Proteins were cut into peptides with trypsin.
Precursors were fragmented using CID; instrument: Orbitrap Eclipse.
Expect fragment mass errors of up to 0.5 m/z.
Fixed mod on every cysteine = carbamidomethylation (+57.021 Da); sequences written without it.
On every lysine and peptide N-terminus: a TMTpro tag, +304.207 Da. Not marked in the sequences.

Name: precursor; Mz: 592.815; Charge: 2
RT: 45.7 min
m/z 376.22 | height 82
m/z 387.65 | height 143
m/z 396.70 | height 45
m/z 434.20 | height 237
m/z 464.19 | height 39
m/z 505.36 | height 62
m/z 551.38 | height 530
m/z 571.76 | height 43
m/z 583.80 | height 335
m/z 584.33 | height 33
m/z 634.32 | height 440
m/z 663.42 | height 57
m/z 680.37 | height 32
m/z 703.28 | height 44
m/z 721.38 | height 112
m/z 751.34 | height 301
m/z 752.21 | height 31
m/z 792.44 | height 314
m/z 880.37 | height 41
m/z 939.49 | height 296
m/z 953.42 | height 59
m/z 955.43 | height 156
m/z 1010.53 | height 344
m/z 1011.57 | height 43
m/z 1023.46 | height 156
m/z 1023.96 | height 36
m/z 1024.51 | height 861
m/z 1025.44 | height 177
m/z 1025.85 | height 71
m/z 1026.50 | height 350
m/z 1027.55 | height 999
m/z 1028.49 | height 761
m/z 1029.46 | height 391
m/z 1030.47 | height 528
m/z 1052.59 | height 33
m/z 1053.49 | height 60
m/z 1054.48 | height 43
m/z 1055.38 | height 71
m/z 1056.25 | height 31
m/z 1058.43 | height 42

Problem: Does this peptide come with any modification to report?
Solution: The answer is no.

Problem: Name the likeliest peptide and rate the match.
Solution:
- EAESAFAR [very strong]

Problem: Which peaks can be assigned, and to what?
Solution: 464.19 = y4 | 551.38 = y5 | 680.37 = y6 | 751.34 = y7 | 434.20 = b1 | 505.36 = b2 | 634.32 = b3 | 721.38 = b4 | 792.44 = b5 | 939.49 = b6 | 1010.53 = b7 | 663.42 = y6-NH3 | 703.28 = b4-H2O | 376.22 = y3-NH3 or y7++ | 583.80 = precursor-H2O++ | 752.21 = y7 13C | 1011.57 = b7 13C

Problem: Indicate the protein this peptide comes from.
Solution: Cysteine--tRNA ligase (cysS, A0A291QB06), residues 316 to 323.

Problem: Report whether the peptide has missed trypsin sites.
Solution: No.

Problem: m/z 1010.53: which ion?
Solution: It is b7 at m/z 1010.53: the first 7 residues (EAESAFA), charge 1+.